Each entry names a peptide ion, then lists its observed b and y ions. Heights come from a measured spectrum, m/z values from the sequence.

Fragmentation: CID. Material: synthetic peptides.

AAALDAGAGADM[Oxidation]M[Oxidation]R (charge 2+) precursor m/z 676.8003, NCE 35
214.119 90 b3
327.203 130 b4
442.230 80 b5
456.189 20 y9++
469.190 30 y3
513.703 240 y10++
570.288 649 b7
584.217 60 y4
605.763 669 y12++
641.325 549 b8
655.254 370 y5
698.347 40 b9
783.312 539 y7
840.334 10 y8
911.371 300 y9
1026.398 999 y10
1139.482 50 y11
1210.519 10 y12

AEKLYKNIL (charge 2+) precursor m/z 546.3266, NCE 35
201.087 120 b2
245.186 70 y2
329.182 90 b3
359.229 30 y3
367.216 30 b6++
382.239 20 y6++
424.237 280 b7++
442.266 380 b4
446.287 919 y7++
480.779 999 b8++
487.324 190 y4
510.808 90 y8++
605.329 450 b5
650.387 460 y5
733.424 190 b6
763.471 390 y6
847.467 80 b7
891.566 130 y7
960.551 80 b8

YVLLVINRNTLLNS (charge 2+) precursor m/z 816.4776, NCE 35
263.139 40 b2
333.177 170 y3
376.223 110 b3
446.261 90 y4
489.307 140 b4
543.327 40 b9++
547.309 50 y5
588.376 280 b5
593.851 230 b10++
628.870 30 y11++
650.393 739 b11++
661.352 80 y6
685.412 110 y12++
701.460 190 b6
706.935 380 b12++
734.946 10 y13++
763.956 979 b13++
931.496 270 y8
971.604 250 b8
1044.580 400 y9
1085.647 170 b9
1143.648 180 y10
1186.694 390 b10
1256.732 80 y11
1299.778 999 b11
1369.816 20 y12
1412.862 649 b12

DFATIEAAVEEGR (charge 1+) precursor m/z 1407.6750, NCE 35
660.331 20 y6
731.368 170 y7
819.388 20 b8
860.411 20 y8
973.495 20 y9
1074.543 30 y10
1145.580 40 y11
1292.648 999 y12

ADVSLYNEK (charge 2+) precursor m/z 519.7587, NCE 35
187.071 80 b2
276.155 20 y2
286.140 190 b3
373.172 130 b4
390.198 210 y3
426.727 410 y7++
484.240 20 y8++
486.256 310 b5
553.262 729 y4
649.319 160 b6
666.346 360 y5
753.378 999 y6
763.362 30 b7
852.446 340 y7
892.405 20 b8
967.473 10 y8

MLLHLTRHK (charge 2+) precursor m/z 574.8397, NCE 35
245.132 263 b2
284.172 158 y2
358.216 105 b3
396.235 473 y6++
440.273 158 y3
452.777 736 y7++
495.275 421 b4
501.787 736 b8++
509.319 263 y8++
541.320 841 y4
608.359 421 b5
654.405 999 y5
709.407 158 b6
791.464 683 y6
865.508 631 b7
904.548 210 y7
1002.567 421 b8

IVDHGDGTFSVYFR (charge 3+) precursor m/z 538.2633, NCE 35
213.160 20 b2
243.129 20 y3++
292.663 40 y4++
322.187 130 y2
336.179 140 y5++
398.185 40 b8++
409.713 220 y6++
460.237 10 y7++
465.246 40 b4
471.719 130 b9++
485.251 999 y3
488.748 10 y8++
515.235 230 b10++
564.770 220 b11++
584.319 290 y4
637.294 50 b6
646.301 110 b12++
671.351 420 y5
700.815 90 y12++
719.836 90 b13++
795.363 130 b8
818.420 60 y6
942.432 120 b9
1029.464 60 b10
1128.532 20 b11

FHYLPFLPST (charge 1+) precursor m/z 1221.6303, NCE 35
448.198 50 b3
561.282 70 b4
658.335 10 b5
661.356 160 y6
774.440 80 y7
805.403 160 b6
918.487 999 b7
937.503 30 y8
1015.540 20 b8
1074.562 30 y9
1102.572 420 b9